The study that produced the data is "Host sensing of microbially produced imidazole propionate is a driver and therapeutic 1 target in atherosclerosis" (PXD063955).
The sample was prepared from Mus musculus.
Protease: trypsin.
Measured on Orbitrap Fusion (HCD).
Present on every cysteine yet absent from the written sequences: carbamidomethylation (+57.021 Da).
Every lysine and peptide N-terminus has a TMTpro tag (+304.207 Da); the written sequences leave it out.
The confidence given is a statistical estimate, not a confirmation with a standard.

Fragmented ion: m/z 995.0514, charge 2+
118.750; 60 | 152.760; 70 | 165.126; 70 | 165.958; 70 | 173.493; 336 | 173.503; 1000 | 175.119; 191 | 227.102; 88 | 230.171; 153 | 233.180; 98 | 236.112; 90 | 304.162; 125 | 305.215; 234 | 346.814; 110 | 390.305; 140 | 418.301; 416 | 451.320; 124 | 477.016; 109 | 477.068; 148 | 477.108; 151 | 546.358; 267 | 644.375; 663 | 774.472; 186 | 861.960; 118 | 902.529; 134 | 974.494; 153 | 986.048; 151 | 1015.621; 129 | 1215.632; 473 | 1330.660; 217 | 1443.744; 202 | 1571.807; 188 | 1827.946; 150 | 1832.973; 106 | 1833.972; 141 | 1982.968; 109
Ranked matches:
#1 LQIDQINTDLNLER - confident, 99%
Modifications: only the fixed ones | Chemical formula: C79[13C]7H146N22[15N]2O29 | Precursor error: +1.0 ppm | Bonds covered: 9 of 13 | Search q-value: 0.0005 | Taxon: Mus musculus | Neutral mass: 1988.088 Da | Order not fixed by the main ion series: N7-D9, L10-L12
Peaks accounted for: y5 (644.38), y10 (1215.63), b1 (418.30), b2 (546.36), cleaved tag (305.22), y11 (1330.66), y12 (1443.74), y1 (175.12), y13 (1571.81), b4 (774.47), y8 (974.49), prec-H2O^2+ (986.05), a1 (390.31), b5 (902.53), b6 (1015.62), y2 (304.16)